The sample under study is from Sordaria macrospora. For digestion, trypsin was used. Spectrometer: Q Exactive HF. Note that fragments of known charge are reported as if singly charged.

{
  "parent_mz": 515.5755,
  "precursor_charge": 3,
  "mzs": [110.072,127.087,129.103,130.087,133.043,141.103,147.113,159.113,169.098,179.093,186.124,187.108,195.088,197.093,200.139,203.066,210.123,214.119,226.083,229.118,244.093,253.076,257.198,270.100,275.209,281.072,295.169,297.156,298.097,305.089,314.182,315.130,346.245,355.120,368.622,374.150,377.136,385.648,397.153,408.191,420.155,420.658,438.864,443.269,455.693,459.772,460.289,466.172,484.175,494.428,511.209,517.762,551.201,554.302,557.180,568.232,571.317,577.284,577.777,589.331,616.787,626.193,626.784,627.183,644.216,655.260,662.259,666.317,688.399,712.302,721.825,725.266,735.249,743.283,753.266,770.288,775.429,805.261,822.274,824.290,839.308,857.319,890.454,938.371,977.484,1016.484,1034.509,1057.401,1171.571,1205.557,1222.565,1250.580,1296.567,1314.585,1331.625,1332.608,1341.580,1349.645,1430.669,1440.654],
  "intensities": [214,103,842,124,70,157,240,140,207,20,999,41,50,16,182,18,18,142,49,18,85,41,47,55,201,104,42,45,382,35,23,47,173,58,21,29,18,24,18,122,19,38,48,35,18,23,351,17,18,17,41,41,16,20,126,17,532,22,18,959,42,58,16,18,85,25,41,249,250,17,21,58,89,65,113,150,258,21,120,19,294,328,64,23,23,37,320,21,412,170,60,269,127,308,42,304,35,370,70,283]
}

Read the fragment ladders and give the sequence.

The precursor at m/z 515.5755 with charge 3+ has a neutral mass of 1543.705 Da.

Beginning at water plus a proton (19.018), read the y ions from the C-terminus:
y1 147.113: +128.095 = K
y2 275.209: +128.096 = K
y3 346.245: +71.036 = A
y4 460.289: +114.044 = N
y5 589.331: +129.042 = E
y6 688.399: +99.068 = V
y7 775.429: +87.030 = S
y8 890.454: +115.025 = D
y9 977.484: +87.030 = S
y10 1034.509: +57.025 = G
y11 1171.571: +137.062 = H
y13 1430.669: +259.098 = maybe C(+57.02) + V, or M + Q; order not shown
From the last y ion to the whole peptide (MH+): 114.04 = N

b series, read from the N-terminus, starting from a proton (1.007):
b2 214.119: +213.112 = maybe G + R, or N + V; order not shown
b3 374.150: +160.031 = C(+57.02)
b4 511.209: +137.059 = H
b5 568.232: +57.023 = G
b6 655.260: +87.028 = S
b7 770.288: +115.028 = D
b8 857.319: +87.031 = S

Given the precursor mass, the b ion at 214.119 and the y ion at 1430.669 break bonds that are 99.07 apart: V

NVC[+57.0215]HGSDSVENAKK matches; calculated mass 1543.705 Da.

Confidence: high, 99%
Assigned peaks: 110.072 imm. H, 129.103 y1-H2O, 130.087 y1-NH3, 133.043 imm. C(cam), 147.113 y1, 159.113 internal SV-CO, 169.098 internal SV-H2O, 186.124 a2, 187.108 internal SV, 195.088 internal HG, 197.093 b2-NH3, 200.139 internal AK, 203.066 internal SD, 214.119 b2, 226.083 internal EN-H2O, 229.118 internal VE, 244.093 internal EN, 257.198 y2-H2O, 270.100 internal C[+57.0215]H-CO, 275.209 y2, 295.169 y5^2+, 298.097 internal C[+57.0215]H, 314.182 internal NAK, 315.130 internal ENA, 346.245 y3, 355.120 internal C[+57.0215]HG, 374.150 b3, 377.136 b7-NH3^2+, 385.648 b7^2+, 420.155 b8-H2O^2+, 460.289 y4, 511.209 b4, 517.762 y10^2+, 551.201 b5-NH3, 568.232 b5, 571.317 y5-H2O, 577.284 y11-H2O^2+, 577.777 y11-NH3^2+, 589.331 y5, 655.260 b6, 688.399 y6, 753.266 b7-NH3, 770.288 b7, 775.429 y7, 839.308 b8-H2O, 857.319 b8, 890.454 y8, 938.371 b9-H2O, 977.484 y9, 1034.509 y10, 1171.571 y11, 1314.585 y12-NH3, 1430.669 y13